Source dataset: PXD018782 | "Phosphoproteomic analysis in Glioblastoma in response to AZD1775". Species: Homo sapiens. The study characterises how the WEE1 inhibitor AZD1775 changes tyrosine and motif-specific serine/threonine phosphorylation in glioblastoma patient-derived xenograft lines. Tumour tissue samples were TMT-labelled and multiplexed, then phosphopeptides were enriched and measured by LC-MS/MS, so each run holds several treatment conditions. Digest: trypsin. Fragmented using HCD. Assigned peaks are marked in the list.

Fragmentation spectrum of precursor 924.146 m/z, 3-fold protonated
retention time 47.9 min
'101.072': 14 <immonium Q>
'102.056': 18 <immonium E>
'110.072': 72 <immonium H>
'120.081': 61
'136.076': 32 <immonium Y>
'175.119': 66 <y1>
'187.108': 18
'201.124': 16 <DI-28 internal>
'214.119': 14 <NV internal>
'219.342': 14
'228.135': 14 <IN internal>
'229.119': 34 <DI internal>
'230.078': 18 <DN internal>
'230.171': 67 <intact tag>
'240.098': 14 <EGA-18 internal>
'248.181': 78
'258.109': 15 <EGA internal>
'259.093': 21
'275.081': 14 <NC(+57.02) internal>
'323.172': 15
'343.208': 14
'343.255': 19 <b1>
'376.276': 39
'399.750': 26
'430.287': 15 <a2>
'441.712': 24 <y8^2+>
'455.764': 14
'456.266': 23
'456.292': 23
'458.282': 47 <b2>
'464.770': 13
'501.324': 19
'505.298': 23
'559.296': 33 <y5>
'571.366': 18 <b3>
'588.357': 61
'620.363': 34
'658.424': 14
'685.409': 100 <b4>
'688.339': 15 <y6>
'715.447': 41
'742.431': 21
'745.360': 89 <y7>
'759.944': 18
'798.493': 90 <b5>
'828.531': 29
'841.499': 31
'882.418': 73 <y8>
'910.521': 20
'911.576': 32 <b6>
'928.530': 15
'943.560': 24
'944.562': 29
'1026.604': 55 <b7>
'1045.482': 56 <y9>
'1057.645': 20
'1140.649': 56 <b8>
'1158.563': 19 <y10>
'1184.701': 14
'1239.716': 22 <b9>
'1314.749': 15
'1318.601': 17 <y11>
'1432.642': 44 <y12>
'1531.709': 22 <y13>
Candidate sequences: {"(+229.16)-LDINLLDNVVNC(+57.02)LYHGEGAQQR": "near certain, 99%"}
From protein: Exportin-1 (XPO1, O14980)
Location: 23-44
Organism: Homo sapiens
Residues whose order the peaks leave open: G18-Q21